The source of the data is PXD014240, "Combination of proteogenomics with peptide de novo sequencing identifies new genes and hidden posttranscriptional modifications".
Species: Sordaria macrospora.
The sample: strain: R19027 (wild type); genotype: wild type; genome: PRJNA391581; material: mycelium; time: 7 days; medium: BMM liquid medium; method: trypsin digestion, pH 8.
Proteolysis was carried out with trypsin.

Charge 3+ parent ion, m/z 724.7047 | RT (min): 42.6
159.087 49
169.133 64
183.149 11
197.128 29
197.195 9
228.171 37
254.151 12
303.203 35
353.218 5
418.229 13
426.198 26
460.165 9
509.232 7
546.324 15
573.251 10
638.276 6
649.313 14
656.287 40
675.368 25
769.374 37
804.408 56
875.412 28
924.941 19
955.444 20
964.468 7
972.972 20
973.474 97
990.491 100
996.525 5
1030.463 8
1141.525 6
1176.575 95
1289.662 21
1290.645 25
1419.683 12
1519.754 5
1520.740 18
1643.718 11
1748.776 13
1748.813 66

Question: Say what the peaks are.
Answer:
- 303.203: y3
- 418.229: y4
- 546.324: y5
- 675.368: y6
- 804.408: y7
- 990.491: y8
- 1176.575: y9
- 1289.662: y10
- 1519.754: y12
- 1748.813: y15
- 972.972: y17++
- 228.171: b2
- 996.525: b10
- 973.474: y8-NH3
- 964.468: y17-NH3++
- 955.444: b17-NH3++
- 169.133: int(PV-CO)
- 197.128: int(PV)
- 254.151: int(PVG)
- 426.198: int(PVGGD)

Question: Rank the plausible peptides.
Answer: VKPVGGDTEIWWEEKDGVK
Reliability: 99%